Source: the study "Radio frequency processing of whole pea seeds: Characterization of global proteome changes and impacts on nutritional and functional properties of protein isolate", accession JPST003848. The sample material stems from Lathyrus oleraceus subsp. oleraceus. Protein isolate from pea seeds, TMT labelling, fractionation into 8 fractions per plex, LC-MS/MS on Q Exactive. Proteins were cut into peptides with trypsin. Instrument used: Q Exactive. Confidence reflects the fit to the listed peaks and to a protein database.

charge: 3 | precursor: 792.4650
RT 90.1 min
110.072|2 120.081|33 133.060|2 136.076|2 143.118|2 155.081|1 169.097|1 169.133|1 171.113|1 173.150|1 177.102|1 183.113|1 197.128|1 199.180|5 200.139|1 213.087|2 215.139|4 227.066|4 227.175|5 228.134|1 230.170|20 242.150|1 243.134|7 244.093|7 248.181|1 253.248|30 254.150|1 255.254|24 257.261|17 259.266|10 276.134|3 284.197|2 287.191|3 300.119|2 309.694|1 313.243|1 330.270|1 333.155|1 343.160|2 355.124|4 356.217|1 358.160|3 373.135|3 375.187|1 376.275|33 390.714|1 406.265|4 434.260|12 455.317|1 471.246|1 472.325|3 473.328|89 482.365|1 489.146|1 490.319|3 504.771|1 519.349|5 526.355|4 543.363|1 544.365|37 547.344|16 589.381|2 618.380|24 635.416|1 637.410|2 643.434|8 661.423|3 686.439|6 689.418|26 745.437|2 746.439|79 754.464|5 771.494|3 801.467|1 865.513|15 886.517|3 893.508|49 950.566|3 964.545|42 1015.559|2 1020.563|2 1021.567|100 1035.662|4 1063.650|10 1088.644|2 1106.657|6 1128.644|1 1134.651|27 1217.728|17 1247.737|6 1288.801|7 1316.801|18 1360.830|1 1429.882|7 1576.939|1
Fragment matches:
376.275 y1
473.328 y2
544.365 y3
643.434 y4
771.494 y5
886.517 y6
1015.559 y7
1128.644 y8
287.191 b1
434.260 b2
547.344 b3
618.380 b4
689.418 b5
746.439 b6
893.508 b7
964.545 b8
1021.567 b9
1134.651 b10
1247.737 b11
1360.830 b12
455.317 y2-H2O
526.355 y3-H2O
754.464 y5-NH3
406.265 a2
519.349 a3
661.423 a5
865.513 a7
1106.657 a10
143.118 int GI-CO
169.097 int AP
171.113 int GI
199.180 int II-CO
200.139 int QV-CO
215.139 int LE-CO
227.175 int II
228.134 int QV
242.150 int AGI
243.134 int LE
244.093 int DQ
276.134 int AGF
284.197 int GII
333.155 int GFAG
343.160 int DQV
355.124 int EDQ-H2O
356.217 int ILE
358.160 int LED
373.135 int EDQ
471.246 int ILED
120.081 imm(F)
230.170 tag ion
Proposed sequence: (tmt)-GFIAAGFAGIILEDQVAPK(tmt)
Match confidence: 99%
Modified residues: a TMT 6/10/11-plex tag on the N-terminus and a TMT 6/10/11-plex tag on K19
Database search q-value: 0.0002
Protein: Isocitrate lyase (KIW84_036285, A0A9D4Y472)